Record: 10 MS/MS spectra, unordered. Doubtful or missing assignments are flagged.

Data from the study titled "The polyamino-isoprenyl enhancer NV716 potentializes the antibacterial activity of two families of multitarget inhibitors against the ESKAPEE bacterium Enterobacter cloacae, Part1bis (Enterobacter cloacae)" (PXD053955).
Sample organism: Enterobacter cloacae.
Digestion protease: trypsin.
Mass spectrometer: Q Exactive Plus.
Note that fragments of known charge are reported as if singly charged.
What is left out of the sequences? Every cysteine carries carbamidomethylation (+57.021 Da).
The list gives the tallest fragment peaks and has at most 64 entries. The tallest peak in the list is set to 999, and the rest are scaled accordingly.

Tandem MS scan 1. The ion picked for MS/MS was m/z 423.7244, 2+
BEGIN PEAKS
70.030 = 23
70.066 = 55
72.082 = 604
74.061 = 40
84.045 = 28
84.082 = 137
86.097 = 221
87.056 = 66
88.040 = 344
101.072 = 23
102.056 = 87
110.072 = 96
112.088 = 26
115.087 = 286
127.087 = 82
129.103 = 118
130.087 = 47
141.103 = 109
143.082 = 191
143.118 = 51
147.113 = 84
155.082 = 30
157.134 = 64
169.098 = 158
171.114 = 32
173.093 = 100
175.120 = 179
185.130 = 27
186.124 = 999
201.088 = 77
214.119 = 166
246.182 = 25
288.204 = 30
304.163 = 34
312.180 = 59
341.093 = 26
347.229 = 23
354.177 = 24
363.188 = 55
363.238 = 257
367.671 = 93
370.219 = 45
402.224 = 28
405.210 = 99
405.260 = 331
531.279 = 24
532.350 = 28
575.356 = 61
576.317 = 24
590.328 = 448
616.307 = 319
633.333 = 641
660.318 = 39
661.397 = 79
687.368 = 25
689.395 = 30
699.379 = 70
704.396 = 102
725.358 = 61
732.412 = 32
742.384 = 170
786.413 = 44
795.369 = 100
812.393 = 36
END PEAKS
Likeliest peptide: NVGK(+43.01)TER [high]
What each peak is:
BEGIN PEAKS
70.030 = 23 [unknown]
70.066 = 55 [unknown]
72.082 = 604 [immonium V]
74.061 = 40 [immonium T]
84.045 = 28 [immonium E-18]
84.082 = 137 [unknown]
86.097 = 221 [unknown]
87.056 = 66 [a1]
88.040 = 344 [unknown]
101.072 = 23 [unknown]
102.056 = 87 [immonium E]
110.072 = 96 [unknown]
112.088 = 26 [immonium R-17]
115.087 = 286 [unknown]
127.087 = 82 [unknown]
129.103 = 118 [unknown]
130.087 = 47 [unknown]
141.103 = 109 [unknown]
143.082 = 191 [unknown]
143.118 = 51 [unknown]
147.113 = 84 [unknown]
155.082 = 30 [unknown]
157.134 = 64 [unknown]
169.098 = 158 [unknown]
171.114 = 32 [unknown]
173.093 = 100 [unknown]
175.120 = 179 [y1]
185.130 = 27 [unknown]
186.124 = 999 [a2]
201.088 = 77 [unknown]
214.119 = 166 [b2]
246.182 = 25 [unknown]
288.204 = 30 [unknown]
304.163 = 34 [y2]
312.180 = 59 [unknown]
341.093 = 26 [unknown]
347.229 = 23 [unknown]
354.177 = 24 [unknown]
363.188 = 55 [unknown]
363.238 = 257 [unknown]
367.671 = 93 [unknown]
370.219 = 45 [unknown]
402.224 = 28 [unknown]
405.210 = 99 [y3]
405.260 = 331 [unknown]
531.279 = 24 [unknown]
532.350 = 28 [unknown]
575.356 = 61 [unknown]
576.317 = 24 [y4]
590.328 = 448 [unknown]
616.307 = 319 [y5-17]
633.333 = 641 [y5]
660.318 = 39 [unknown]
661.397 = 79 [unknown]
687.368 = 25 [unknown]
689.395 = 30 [unknown]
699.379 = 70 [unknown]
704.396 = 102 [unknown]
725.358 = 61 [unknown]
732.412 = 32 [unknown]
742.384 = 170 [unknown]
786.413 = 44 [unknown]
795.369 = 100 [unknown]
812.393 = 36 [unknown]
END PEAKS

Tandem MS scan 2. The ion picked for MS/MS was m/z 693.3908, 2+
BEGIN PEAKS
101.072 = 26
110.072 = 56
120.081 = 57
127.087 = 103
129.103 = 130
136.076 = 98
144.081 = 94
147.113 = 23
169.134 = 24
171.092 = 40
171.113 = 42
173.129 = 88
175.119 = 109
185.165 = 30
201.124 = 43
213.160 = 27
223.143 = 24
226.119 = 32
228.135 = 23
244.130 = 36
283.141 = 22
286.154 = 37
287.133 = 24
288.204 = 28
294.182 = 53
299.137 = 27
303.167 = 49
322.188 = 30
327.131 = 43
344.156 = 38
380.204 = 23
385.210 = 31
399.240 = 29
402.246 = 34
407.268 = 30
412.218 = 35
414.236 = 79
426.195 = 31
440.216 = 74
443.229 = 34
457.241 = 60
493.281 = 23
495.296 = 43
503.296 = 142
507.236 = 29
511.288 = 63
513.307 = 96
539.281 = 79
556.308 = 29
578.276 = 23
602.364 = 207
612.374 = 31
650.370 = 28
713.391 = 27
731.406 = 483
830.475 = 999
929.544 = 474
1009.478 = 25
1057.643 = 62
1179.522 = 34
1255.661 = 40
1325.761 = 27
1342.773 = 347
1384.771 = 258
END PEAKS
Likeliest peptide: LGDK(+43.01)VVEVTNLR [high]
What each peak is:
BEGIN PEAKS
101.072 = 26 [unknown]
110.072 = 56 [unknown]
120.081 = 57 [unknown]
127.087 = 103 [unknown]
129.103 = 130 [unknown]
136.076 = 98 [unknown]
144.081 = 94 [unknown]
147.113 = 23 [unknown]
169.134 = 24 [unknown]
171.092 = 40 [unknown]
171.113 = 42 [b2]
173.129 = 88 [int. VT-28]
175.119 = 109 [y1]
185.165 = 30 [unknown]
201.124 = 43 [int. VT]
213.160 = 27 [unknown]
223.143 = 24 [unknown]
226.119 = 32 [unknown]
228.135 = 23 [int. NL]
244.130 = 36 [unknown]
283.141 = 22 [unknown]
286.154 = 37 [unknown]
287.133 = 24 [int. DK(+43.01)]
288.204 = 28 [y2]
294.182 = 53 [unknown]
299.137 = 27 [unknown]
303.167 = 49 [unknown]
322.188 = 30 [unknown]
327.131 = 43 [unknown]
344.156 = 38 [int. GDK(+43.01)]
380.204 = 23 [unknown]
385.210 = 31 [unknown]
399.240 = 29 [unknown]
402.246 = 34 [y3]
407.268 = 30 [unknown]
412.218 = 35 [unknown]
414.236 = 79 [unknown]
426.195 = 31 [unknown]
440.216 = 74 [b4-17]
443.229 = 34 [int. GDK(+43.01)V]
457.241 = 60 [b4]
493.281 = 23 [unknown]
495.296 = 43 [unknown]
503.296 = 142 [y4]
507.236 = 29 [unknown]
511.288 = 63 [unknown]
513.307 = 96 [unknown]
539.281 = 79 [b5-17]
556.308 = 29 [b5]
578.276 = 23 [unknown]
602.364 = 207 [y5]
612.374 = 31 [unknown]
650.370 = 28 [unknown]
713.391 = 27 [y6-18]
731.406 = 483 [y6]
830.475 = 999 [y7]
929.544 = 474 [y8]
1009.478 = 25 [unknown]
1057.643 = 62 [unknown]
1179.522 = 34 [unknown]
1255.661 = 40 [y11-17]
1325.761 = 27 [unknown]
1342.773 = 347 [unknown]
1384.771 = 258 [unknown]
END PEAKS

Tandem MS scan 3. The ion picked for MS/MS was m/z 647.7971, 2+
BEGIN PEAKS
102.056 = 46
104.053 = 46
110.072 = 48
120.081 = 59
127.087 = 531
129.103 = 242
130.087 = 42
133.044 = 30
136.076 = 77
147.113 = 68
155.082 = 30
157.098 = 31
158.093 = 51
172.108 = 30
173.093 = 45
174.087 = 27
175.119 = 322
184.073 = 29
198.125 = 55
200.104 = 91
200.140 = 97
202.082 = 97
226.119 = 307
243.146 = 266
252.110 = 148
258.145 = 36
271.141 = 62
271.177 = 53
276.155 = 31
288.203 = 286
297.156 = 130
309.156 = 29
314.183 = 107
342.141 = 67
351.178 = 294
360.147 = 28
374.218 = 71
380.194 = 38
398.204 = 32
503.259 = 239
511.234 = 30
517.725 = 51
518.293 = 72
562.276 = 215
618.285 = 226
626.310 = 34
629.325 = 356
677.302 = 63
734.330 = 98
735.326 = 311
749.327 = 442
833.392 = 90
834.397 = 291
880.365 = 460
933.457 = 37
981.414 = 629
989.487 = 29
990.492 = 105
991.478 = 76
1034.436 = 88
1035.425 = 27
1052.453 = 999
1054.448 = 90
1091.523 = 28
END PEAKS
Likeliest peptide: unidentified

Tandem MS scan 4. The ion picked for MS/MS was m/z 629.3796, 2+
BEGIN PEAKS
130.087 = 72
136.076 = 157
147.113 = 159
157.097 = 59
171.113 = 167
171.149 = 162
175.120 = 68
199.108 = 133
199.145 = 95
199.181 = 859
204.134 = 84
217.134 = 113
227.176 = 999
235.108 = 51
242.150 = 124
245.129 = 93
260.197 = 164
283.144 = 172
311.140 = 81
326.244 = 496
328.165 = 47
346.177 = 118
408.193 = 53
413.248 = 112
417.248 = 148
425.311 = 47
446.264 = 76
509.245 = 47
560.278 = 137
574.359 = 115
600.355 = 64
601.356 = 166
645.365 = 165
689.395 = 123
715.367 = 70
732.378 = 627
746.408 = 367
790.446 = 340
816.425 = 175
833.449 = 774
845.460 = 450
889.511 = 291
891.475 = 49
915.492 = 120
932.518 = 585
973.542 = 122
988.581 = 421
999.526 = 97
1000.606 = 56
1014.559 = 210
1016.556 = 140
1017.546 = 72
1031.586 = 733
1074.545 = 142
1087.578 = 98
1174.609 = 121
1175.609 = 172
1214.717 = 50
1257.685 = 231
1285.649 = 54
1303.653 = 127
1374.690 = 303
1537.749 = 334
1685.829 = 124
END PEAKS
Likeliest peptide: IIVVTSGK(+43.01)GGVGK [high]
What each peak is:
BEGIN PEAKS
130.087 = 72 [y1-17]
136.076 = 157 [unknown]
147.113 = 159 [y1]
157.097 = 59 [int. GV]
171.113 = 167 [unknown]
171.149 = 162 [int. VV-28]
175.120 = 68 [unknown]
199.108 = 133 [unknown]
199.145 = 95 [int. VV]
199.181 = 859 [a2]
204.134 = 84 [y2]
217.134 = 113 [unknown]
227.176 = 999 [b2]
235.108 = 51 [unknown]
242.150 = 124 [unknown]
245.129 = 93 [unknown]
260.197 = 164 [unknown]
283.144 = 172 [unknown]
311.140 = 81 [unknown]
326.244 = 496 [b3]
328.165 = 47 [unknown]
346.177 = 118 [unknown]
408.193 = 53 [unknown]
413.248 = 112 [unknown]
417.248 = 148 [y5]
425.311 = 47 [b4]
446.264 = 76 [unknown]
509.245 = 47 [unknown]
560.278 = 137 [unknown]
574.359 = 115 [unknown]
600.355 = 64 [unknown]
601.356 = 166 [unknown]
645.365 = 165 [y7]
689.395 = 123 [unknown]
715.367 = 70 [y8-17]
732.378 = 627 [unknown]
746.408 = 367 [unknown]
790.446 = 340 [unknown]
816.425 = 175 [y9-17]
833.449 = 774 [y9]
845.460 = 450 [unknown]
889.511 = 291 [unknown]
891.475 = 49 [unknown]
915.492 = 120 [y10-17]
932.518 = 585 [y10]
973.542 = 122 [unknown]
988.581 = 421 [unknown]
999.526 = 97 [unknown]
1000.606 = 56 [unknown]
1014.559 = 210 [y11-17]
1016.556 = 140 [unknown]
1017.546 = 72 [unknown]
1031.586 = 733 [y11]
1074.545 = 142 [unknown]
1087.578 = 98 [unknown]
1174.609 = 121 [unknown]
1175.609 = 172 [unknown]
1214.717 = 50 [unknown]
1257.685 = 231 [unknown]
1285.649 = 54 [unknown]
1303.653 = 127 [unknown]
1374.690 = 303 [unknown]
1537.749 = 334 [unknown]
1685.829 = 124 [unknown]
END PEAKS

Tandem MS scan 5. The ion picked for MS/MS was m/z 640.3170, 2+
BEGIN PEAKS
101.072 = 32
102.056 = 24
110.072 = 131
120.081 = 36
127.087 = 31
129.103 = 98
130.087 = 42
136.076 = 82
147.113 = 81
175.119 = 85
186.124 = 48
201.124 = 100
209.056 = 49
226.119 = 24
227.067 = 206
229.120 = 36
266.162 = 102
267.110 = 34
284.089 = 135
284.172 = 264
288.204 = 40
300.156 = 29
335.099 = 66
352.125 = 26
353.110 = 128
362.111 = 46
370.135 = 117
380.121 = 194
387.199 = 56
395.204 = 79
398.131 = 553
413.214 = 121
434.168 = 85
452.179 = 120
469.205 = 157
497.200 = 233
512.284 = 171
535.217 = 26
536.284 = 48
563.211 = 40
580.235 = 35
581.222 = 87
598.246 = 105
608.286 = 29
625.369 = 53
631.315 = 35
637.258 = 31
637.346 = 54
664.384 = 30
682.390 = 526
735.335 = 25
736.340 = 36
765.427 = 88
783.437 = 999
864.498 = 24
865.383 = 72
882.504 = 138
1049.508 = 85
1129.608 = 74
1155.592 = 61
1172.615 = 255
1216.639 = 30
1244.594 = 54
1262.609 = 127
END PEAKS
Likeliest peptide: EN(-17.03)GNVTGIVEHK [moderate]
What each peak is:
BEGIN PEAKS
101.072 = 32 [unknown]
102.056 = 24 [a1]
110.072 = 131 [immonium H]
120.081 = 36 [unknown]
127.087 = 31 [unknown]
129.103 = 98 [y1-18]
130.087 = 42 [y1-17]
136.076 = 82 [unknown]
147.113 = 81 [y1]
175.119 = 85 [unknown]
186.124 = 48 [unknown]
201.124 = 100 [int. VT]
209.056 = 49 [b2-18]
226.119 = 24 [unknown]
227.067 = 206 [b2]
229.120 = 36 [int. VE]
266.162 = 102 [y2-18]
267.110 = 34 [int. EH]
284.089 = 135 [b3]
284.172 = 264 [y2]
288.204 = 40 [unknown]
300.156 = 29 [unknown]
335.099 = 66 [unknown]
352.125 = 26 [unknown]
353.110 = 128 [unknown]
362.111 = 46 [unknown]
370.135 = 117 [a4]
380.121 = 194 [b4-18]
387.199 = 56 [unknown]
395.204 = 79 [y3-18]
398.131 = 553 [b4]
413.214 = 121 [y3]
434.168 = 85 [unknown]
452.179 = 120 [unknown]
469.205 = 157 [a5]
497.200 = 233 [b5]
512.284 = 171 [y4]
535.217 = 26 [unknown]
536.284 = 48 [unknown]
563.211 = 40 [unknown]
580.235 = 35 [b6-18]
581.222 = 87 [b6-17]
598.246 = 105 [b6]
608.286 = 29 [unknown]
625.369 = 53 [y5]
631.315 = 35 [p-18^2]
637.258 = 31 [b7-18]
637.346 = 54 [unknown]
664.384 = 30 [y6-18]
682.390 = 526 [y6]
735.335 = 25 [unknown]
736.340 = 36 [unknown]
765.427 = 88 [y7-18]
783.437 = 999 [y7]
864.498 = 24 [y8-18]
865.383 = 72 [unknown]
882.504 = 138 [y8]
1049.508 = 85 [unknown]
1129.608 = 74 [unknown]
1155.592 = 61 [unknown]
1172.615 = 255 [unknown]
1216.639 = 30 [unknown]
1244.594 = 54 [unknown]
1262.609 = 127 [unknown]
END PEAKS

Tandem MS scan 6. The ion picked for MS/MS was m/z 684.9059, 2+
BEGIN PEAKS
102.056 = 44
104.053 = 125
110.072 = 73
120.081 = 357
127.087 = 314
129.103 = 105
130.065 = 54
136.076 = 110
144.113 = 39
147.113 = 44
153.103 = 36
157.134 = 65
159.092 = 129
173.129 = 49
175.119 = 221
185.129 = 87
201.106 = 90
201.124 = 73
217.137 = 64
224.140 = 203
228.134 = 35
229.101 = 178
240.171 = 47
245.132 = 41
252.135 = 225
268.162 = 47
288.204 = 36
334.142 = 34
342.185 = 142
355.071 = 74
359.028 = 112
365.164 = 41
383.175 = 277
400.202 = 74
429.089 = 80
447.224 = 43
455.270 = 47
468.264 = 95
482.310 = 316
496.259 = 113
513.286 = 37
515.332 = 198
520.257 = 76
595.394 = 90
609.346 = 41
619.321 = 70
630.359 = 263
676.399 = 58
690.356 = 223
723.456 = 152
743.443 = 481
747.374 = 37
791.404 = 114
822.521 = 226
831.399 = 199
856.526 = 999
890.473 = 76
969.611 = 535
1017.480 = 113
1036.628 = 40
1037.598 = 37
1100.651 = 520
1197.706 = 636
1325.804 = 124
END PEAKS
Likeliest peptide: K(+43.01)PMILLDNILR [high]
What each peak is:
BEGIN PEAKS
102.056 = 44 [unknown]
104.053 = 125 [immonium M]
110.072 = 73 [unknown]
120.081 = 357 [unknown]
127.087 = 314 [unknown]
129.103 = 105 [unknown]
130.065 = 54 [unknown]
136.076 = 110 [unknown]
144.113 = 39 [a1]
147.113 = 44 [unknown]
153.103 = 36 [unknown]
157.134 = 65 [unknown]
159.092 = 129 [unknown]
173.129 = 49 [unknown]
175.119 = 221 [y1]
185.129 = 87 [unknown]
201.106 = 90 [int. PM-28]
201.124 = 73 [unknown]
217.137 = 64 [int. MI-28]
224.140 = 203 [unknown]
228.134 = 35 [int. NI]
229.101 = 178 [int. PM]
240.171 = 47 [unknown]
245.132 = 41 [int. MI]
252.135 = 225 [b2-17]
268.162 = 47 [unknown]
288.204 = 36 [y2]
334.142 = 34 [unknown]
342.185 = 142 [int. PMI]
355.071 = 74 [unknown]
359.028 = 112 [unknown]
365.164 = 41 [unknown]
383.175 = 277 [b3-17]
400.202 = 74 [b3]
429.089 = 80 [unknown]
447.224 = 43 [unknown]
455.270 = 47 [int. PMIL]
468.264 = 95 [unknown]
482.310 = 316 [unknown]
496.259 = 113 [b4-17]
513.286 = 37 [b4]
515.332 = 198 [y4]
520.257 = 76 [unknown]
595.394 = 90 [unknown]
609.346 = 41 [b5-17]
619.321 = 70 [unknown]
630.359 = 263 [y5]
676.399 = 58 [p-17^2]
690.356 = 223 [unknown]
723.456 = 152 [unknown]
743.443 = 481 [y6]
747.374 = 37 [unknown]
791.404 = 114 [unknown]
822.521 = 226 [unknown]
831.399 = 199 [unknown]
856.526 = 999 [y7]
890.473 = 76 [unknown]
969.611 = 535 [y8]
1017.480 = 113 [unknown]
1036.628 = 40 [unknown]
1037.598 = 37 [unknown]
1100.651 = 520 [y9]
1197.706 = 636 [y10]
1325.804 = 124 [unknown]
END PEAKS

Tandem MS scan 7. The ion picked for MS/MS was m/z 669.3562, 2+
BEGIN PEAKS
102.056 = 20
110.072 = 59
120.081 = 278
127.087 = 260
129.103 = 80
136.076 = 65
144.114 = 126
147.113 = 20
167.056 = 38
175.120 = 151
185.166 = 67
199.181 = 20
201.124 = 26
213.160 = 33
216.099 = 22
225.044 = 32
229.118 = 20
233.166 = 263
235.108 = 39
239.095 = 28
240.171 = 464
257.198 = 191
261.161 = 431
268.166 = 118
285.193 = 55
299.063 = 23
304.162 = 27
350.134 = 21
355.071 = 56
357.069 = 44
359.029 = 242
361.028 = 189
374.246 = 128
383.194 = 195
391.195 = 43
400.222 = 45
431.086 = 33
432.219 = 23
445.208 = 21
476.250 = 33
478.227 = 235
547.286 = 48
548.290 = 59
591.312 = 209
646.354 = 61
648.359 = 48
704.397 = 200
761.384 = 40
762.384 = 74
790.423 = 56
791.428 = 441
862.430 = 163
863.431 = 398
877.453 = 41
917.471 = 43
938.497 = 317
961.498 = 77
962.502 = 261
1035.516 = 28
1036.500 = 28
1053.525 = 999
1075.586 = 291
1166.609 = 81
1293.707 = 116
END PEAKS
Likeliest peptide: K(+43.01)IDFSLISSER [high]
What each peak is:
BEGIN PEAKS
102.056 = 20 [immonium E]
110.072 = 59 [unknown]
120.081 = 278 [immonium F]
127.087 = 260 [unknown]
129.103 = 80 [unknown]
136.076 = 65 [unknown]
144.114 = 126 [a1]
147.113 = 20 [unknown]
167.056 = 38 [unknown]
175.120 = 151 [y1]
185.166 = 67 [unknown]
199.181 = 20 [unknown]
201.124 = 26 [int. SL]
213.160 = 33 [unknown]
216.099 = 22 [unknown]
225.044 = 32 [unknown]
229.118 = 20 [int. ID]
233.166 = 263 [unknown]
235.108 = 39 [int. FS]
239.095 = 28 [unknown]
240.171 = 464 [unknown]
257.198 = 191 [a2]
261.161 = 431 [unknown]
268.166 = 118 [b2-17]
285.193 = 55 [b2]
299.063 = 23 [unknown]
304.162 = 27 [y2]
350.134 = 21 [int. DFS]
355.071 = 56 [unknown]
357.069 = 44 [unknown]
359.029 = 242 [unknown]
361.028 = 189 [unknown]
374.246 = 128 [unknown]
383.194 = 195 [b3-17]
391.195 = 43 [y3]
400.222 = 45 [b3]
431.086 = 33 [unknown]
432.219 = 23 [unknown]
445.208 = 21 [unknown]
476.250 = 33 [unknown]
478.227 = 235 [y4]
547.286 = 48 [b4]
548.290 = 59 [unknown]
591.312 = 209 [y5]
646.354 = 61 [unknown]
648.359 = 48 [unknown]
704.397 = 200 [y6]
761.384 = 40 [unknown]
762.384 = 74 [unknown]
790.423 = 56 [unknown]
791.428 = 441 [y7]
862.430 = 163 [unknown]
863.431 = 398 [unknown]
877.453 = 41 [unknown]
917.471 = 43 [unknown]
938.497 = 317 [y8]
961.498 = 77 [unknown]
962.502 = 261 [unknown]
1035.516 = 28 [y9-18]
1036.500 = 28 [y9-17]
1053.525 = 999 [y9]
1075.586 = 291 [unknown]
1166.609 = 81 [y10]
1293.707 = 116 [unknown]
END PEAKS

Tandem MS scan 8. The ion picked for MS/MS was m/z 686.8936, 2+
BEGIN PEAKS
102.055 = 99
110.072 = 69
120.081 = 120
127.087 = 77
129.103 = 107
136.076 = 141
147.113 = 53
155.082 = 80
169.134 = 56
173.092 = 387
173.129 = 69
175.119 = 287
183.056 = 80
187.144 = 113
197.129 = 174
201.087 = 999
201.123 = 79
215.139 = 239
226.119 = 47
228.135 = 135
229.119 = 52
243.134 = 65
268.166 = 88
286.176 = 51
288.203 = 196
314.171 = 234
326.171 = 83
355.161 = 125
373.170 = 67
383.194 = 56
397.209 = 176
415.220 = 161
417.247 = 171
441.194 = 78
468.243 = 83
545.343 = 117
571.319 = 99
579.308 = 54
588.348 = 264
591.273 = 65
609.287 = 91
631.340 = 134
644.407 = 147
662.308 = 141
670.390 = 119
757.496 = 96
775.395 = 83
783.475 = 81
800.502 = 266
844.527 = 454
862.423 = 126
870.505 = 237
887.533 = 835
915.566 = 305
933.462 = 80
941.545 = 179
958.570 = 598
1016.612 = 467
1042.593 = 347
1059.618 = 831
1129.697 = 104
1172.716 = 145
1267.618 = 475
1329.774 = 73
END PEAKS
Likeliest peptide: AEITASLVK(+43.01)ELR [high]
What each peak is:
BEGIN PEAKS
102.055 = 99 [immonium E]
110.072 = 69 [unknown]
120.081 = 120 [unknown]
127.087 = 77 [unknown]
129.103 = 107 [unknown]
136.076 = 141 [unknown]
147.113 = 53 [unknown]
155.082 = 80 [unknown]
169.134 = 56 [unknown]
173.092 = 387 [a2]
173.129 = 69 [int. SL-28]
175.119 = 287 [y1]
183.056 = 80 [unknown]
187.144 = 113 [int. IT-28]
197.129 = 174 [int. IT-18]
201.087 = 999 [b2]
201.123 = 79 [int. SL]
215.139 = 239 [int. IT]
226.119 = 47 [unknown]
228.135 = 135 [unknown]
229.119 = 52 [unknown]
243.134 = 65 [int. EI]
268.166 = 88 [unknown]
286.176 = 51 [a3]
288.203 = 196 [y2]
314.171 = 234 [b3]
326.171 = 83 [unknown]
355.161 = 125 [unknown]
373.170 = 67 [unknown]
383.194 = 56 [unknown]
397.209 = 176 [b4-18]
415.220 = 161 [b4]
417.247 = 171 [y3]
441.194 = 78 [unknown]
468.243 = 83 [b5-18]
545.343 = 117 [unknown]
571.319 = 99 [y4-17]
579.308 = 54 [unknown]
588.348 = 264 [y4]
591.273 = 65 [unknown]
609.287 = 91 [unknown]
631.340 = 134 [unknown]
644.407 = 147 [unknown]
662.308 = 141 [unknown]
670.390 = 119 [y5-17]
757.496 = 96 [unknown]
775.395 = 83 [unknown]
783.475 = 81 [y6-17]
800.502 = 266 [y6]
844.527 = 454 [unknown]
862.423 = 126 [unknown]
870.505 = 237 [y7-17]
887.533 = 835 [y7]
915.566 = 305 [unknown]
933.462 = 80 [unknown]
941.545 = 179 [y8-17]
958.570 = 598 [y8]
1016.612 = 467 [unknown]
1042.593 = 347 [y9-17]
1059.618 = 831 [y9]
1129.697 = 104 [unknown]
1172.716 = 145 [unknown]
1267.618 = 475 [unknown]
1329.774 = 73 [unknown]
END PEAKS

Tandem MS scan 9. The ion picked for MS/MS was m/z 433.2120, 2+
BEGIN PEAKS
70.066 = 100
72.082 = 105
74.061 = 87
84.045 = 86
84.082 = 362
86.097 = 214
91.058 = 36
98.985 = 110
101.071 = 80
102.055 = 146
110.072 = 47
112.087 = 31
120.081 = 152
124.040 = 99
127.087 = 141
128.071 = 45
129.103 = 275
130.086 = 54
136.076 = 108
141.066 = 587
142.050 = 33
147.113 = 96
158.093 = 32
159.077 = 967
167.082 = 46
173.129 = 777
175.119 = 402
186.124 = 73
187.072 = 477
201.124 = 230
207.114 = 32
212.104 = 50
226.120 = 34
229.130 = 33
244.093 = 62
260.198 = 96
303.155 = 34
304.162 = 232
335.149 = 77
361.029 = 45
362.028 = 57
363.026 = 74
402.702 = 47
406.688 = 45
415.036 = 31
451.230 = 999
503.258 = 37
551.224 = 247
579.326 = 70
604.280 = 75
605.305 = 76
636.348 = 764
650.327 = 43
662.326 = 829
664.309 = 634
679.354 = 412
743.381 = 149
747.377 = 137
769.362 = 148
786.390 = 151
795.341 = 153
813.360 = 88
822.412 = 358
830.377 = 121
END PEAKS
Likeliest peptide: GEGK(+43.01)FER [high]
What each peak is:
BEGIN PEAKS
70.066 = 100 [unknown]
72.082 = 105 [unknown]
74.061 = 87 [unknown]
84.045 = 86 [immonium E-18]
84.082 = 362 [unknown]
86.097 = 214 [unknown]
91.058 = 36 [unknown]
98.985 = 110 [unknown]
101.071 = 80 [unknown]
102.055 = 146 [immonium E]
110.072 = 47 [unknown]
112.087 = 31 [immonium R-17]
120.081 = 152 [immonium F]
124.040 = 99 [unknown]
127.087 = 141 [unknown]
128.071 = 45 [unknown]
129.103 = 275 [unknown]
130.086 = 54 [unknown]
136.076 = 108 [unknown]
141.066 = 587 [unknown]
142.050 = 33 [unknown]
147.113 = 96 [unknown]
158.093 = 32 [y1-17]
159.077 = 967 [a2]
167.082 = 46 [unknown]
173.129 = 777 [unknown]
175.119 = 402 [y1]
186.124 = 73 [unknown]
187.072 = 477 [b2]
201.124 = 230 [unknown]
207.114 = 32 [unknown]
212.104 = 50 [unknown]
226.120 = 34 [unknown]
229.130 = 33 [unknown]
244.093 = 62 [b3]
260.198 = 96 [unknown]
303.155 = 34 [y4-17^2]
304.162 = 232 [y2]
335.149 = 77 [unknown]
361.029 = 45 [unknown]
362.028 = 57 [unknown]
363.026 = 74 [unknown]
402.702 = 47 [unknown]
406.688 = 45 [unknown]
415.036 = 31 [unknown]
451.230 = 999 [y3]
503.258 = 37 [unknown]
551.224 = 247 [unknown]
579.326 = 70 [unknown]
604.280 = 75 [unknown]
605.305 = 76 [y4-17]
636.348 = 764 [unknown]
650.327 = 43 [unknown]
662.326 = 829 [y5-17]
664.309 = 634 [unknown]
679.354 = 412 [y5]
743.381 = 149 [unknown]
747.377 = 137 [unknown]
769.362 = 148 [unknown]
786.390 = 151 [unknown]
795.341 = 153 [unknown]
813.360 = 88 [unknown]
822.412 = 358 [unknown]
830.377 = 121 [unknown]
END PEAKS

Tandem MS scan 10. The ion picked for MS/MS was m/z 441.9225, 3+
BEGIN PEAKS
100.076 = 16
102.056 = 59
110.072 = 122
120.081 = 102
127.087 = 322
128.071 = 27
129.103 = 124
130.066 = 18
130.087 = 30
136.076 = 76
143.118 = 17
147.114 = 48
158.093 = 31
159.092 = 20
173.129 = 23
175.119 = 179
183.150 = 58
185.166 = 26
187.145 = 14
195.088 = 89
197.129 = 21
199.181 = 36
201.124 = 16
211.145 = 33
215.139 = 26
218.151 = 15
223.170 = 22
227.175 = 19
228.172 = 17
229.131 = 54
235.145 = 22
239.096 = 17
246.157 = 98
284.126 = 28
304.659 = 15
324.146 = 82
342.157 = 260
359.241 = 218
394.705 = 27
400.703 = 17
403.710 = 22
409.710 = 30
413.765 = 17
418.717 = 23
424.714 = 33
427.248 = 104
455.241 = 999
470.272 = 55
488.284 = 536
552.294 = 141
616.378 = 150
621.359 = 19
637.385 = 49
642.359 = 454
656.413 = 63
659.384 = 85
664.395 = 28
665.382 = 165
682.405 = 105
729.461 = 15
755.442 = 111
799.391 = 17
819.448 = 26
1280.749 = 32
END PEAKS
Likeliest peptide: HGFLPLK(+43.01)EIAR [high]
What each peak is:
BEGIN PEAKS
100.076 = 16 [unknown]
102.056 = 59 [immonium E]
110.072 = 122 [immonium H]
120.081 = 102 [immonium F]
127.087 = 322 [unknown]
128.071 = 27 [unknown]
129.103 = 124 [unknown]
130.066 = 18 [unknown]
130.087 = 30 [unknown]
136.076 = 76 [unknown]
143.118 = 17 [unknown]
147.114 = 48 [unknown]
158.093 = 31 [y1-17]
159.092 = 20 [unknown]
173.129 = 23 [unknown]
175.119 = 179 [y1]
183.150 = 58 [int. LP-28]
185.166 = 26 [unknown]
187.145 = 14 [unknown]
195.088 = 89 [b2]
197.129 = 21 [unknown]
199.181 = 36 [unknown]
201.124 = 16 [unknown]
211.145 = 33 [int. LP]
215.139 = 26 [unknown]
218.151 = 15 [unknown]
223.170 = 22 [unknown]
227.175 = 19 [unknown]
228.172 = 17 [unknown]
229.131 = 54 [y2-17]
235.145 = 22 [unknown]
239.096 = 17 [unknown]
246.157 = 98 [y2]
284.126 = 28 [unknown]
304.659 = 15 [unknown]
324.146 = 82 [b3-18]
342.157 = 260 [b3]
359.241 = 218 [y3]
394.705 = 27 [unknown]
400.703 = 17 [unknown]
403.710 = 22 [unknown]
409.710 = 30 [unknown]
413.765 = 17 [unknown]
418.717 = 23 [unknown]
424.714 = 33 [unknown]
427.248 = 104 [a4]
455.241 = 999 [b4]
470.272 = 55 [y4-18]
488.284 = 536 [y4]
552.294 = 141 [b5]
616.378 = 150 [unknown]
621.359 = 19 [unknown]
637.385 = 49 [a6]
642.359 = 454 [y5-17]
656.413 = 63 [unknown]
659.384 = 85 [y5]
664.395 = 28 [unknown]
665.382 = 165 [b6]
682.405 = 105 [unknown]
729.461 = 15 [unknown]
755.442 = 111 [y6-17]
799.391 = 17 [unknown]
819.448 = 26 [b7-17]
1280.749 = 32 [unknown]
END PEAKS